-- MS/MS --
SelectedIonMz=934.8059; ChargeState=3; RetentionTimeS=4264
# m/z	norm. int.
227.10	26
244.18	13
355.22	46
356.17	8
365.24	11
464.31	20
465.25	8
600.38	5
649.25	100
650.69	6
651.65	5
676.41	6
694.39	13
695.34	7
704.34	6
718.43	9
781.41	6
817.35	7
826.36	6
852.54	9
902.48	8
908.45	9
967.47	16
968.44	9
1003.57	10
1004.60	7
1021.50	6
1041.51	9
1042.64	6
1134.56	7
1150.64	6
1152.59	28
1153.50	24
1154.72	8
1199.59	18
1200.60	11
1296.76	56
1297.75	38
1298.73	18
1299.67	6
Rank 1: PPAVVTESADGQPEQPPVTAIAEELEK
Estimated confidence: 0.90
Alternatives: n/a
Mass error: -0.4 ppm
Measured neutral mass: 2801.396 Da
Order not shown by the fragments: P1-V4, T6-E7, G11-Q12, P13-Q15, P17-V18, A20-I21, A22-K27
Peak labels:
ion	m/z
y12++	649.25
y12	1296.76
y12 isotope	1297.75
b12	1152.59
b12 isotope	1153.50
b5	464.31
y11	1199.59
b10	967.47
b7	694.39
b4	365.24
y11 isotope	1200.60
y9	1003.57
y6	718.43
b10 isotope	968.44
b9	852.54
b5 isotope	465.25
y8	902.48
b7 isotope	695.34
y9 isotope	1004.60
y15++	826.36
b7-H2O	676.41
b8	781.41
y11++	600.38

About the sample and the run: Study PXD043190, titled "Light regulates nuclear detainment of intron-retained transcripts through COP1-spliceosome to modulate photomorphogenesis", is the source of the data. The sample analysed here came from Arabidopsis thaliana. Sample conditions: genotype: DCS6 overexpression (YFP tag); treatment: immunoprecipitation bait DCS6 (YFP tag). Cleaved with trypsin. MS/MS on Orbitrap Fusion, fragmentation by HCD. Fragment m/z values are accurate only to about 0.5.